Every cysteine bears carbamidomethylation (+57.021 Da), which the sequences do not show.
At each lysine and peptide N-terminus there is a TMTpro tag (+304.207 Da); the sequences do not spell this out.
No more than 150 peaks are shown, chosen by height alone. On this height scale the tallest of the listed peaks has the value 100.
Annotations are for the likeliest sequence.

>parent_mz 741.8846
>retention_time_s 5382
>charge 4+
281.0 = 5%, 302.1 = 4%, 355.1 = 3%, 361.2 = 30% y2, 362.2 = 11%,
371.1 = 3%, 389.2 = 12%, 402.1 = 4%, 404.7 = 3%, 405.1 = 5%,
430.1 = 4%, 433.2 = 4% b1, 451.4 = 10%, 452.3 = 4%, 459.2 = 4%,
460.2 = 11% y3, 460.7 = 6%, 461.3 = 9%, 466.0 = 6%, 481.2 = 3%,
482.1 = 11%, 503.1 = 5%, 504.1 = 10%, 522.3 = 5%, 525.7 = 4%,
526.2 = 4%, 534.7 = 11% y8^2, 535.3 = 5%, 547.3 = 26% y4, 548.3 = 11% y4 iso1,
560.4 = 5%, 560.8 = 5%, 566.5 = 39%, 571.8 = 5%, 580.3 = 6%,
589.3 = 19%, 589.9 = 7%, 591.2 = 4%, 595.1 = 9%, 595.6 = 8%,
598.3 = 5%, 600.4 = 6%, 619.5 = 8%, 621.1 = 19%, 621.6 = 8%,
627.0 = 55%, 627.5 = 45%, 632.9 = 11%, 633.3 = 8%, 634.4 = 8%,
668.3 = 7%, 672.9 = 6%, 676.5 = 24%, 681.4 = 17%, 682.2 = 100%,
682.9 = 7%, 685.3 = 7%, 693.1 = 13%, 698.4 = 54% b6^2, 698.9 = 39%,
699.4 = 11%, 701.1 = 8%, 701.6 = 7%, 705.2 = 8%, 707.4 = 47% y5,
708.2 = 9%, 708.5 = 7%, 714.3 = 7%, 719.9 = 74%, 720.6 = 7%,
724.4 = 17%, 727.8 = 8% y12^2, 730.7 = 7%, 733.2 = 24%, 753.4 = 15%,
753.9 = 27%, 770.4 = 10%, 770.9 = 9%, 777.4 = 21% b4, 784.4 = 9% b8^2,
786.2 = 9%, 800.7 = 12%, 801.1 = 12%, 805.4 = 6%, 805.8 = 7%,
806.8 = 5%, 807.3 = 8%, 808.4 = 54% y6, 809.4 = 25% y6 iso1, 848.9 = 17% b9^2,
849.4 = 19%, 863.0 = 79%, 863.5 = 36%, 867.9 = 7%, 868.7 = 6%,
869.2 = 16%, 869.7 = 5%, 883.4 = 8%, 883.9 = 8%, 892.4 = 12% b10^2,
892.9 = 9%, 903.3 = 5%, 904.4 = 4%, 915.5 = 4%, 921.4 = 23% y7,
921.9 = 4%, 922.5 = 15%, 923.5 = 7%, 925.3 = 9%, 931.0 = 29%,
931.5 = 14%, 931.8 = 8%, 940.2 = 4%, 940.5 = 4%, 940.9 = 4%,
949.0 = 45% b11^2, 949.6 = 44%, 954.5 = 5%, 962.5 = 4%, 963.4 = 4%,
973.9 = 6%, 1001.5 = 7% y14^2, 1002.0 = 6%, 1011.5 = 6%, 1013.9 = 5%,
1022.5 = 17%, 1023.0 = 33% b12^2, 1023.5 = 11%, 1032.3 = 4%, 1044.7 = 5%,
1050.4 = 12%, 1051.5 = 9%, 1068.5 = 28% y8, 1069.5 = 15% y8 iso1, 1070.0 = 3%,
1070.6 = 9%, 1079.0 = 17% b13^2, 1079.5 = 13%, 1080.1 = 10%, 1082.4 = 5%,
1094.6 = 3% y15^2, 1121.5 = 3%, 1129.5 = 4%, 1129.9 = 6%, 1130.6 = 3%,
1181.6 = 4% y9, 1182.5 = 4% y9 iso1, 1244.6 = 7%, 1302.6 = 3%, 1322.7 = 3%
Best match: QTNEWKDGESLFLTCSVWR
Conf.: firm, 99%
Mods: only the fixed ones
Calculated mass: 2963.5097 Da
Mass error: -0.1 ppm
Bonds covered: 15 of 18
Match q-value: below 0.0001
Neutral mass: 2963.509 Da

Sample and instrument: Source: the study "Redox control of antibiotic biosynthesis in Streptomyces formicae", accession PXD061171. In terms of species, the sample is from Streptomyces formicae. Sample details: material: whole-cell biomass; medium: SFM agar; time: 5 days growth. Digestion of the proteins employed trypsin. Acquisition details: instrument Orbitrap Eclipse, fragmentation CID. Fragments were measured at unit resolution, so match them within 0.5 m/z.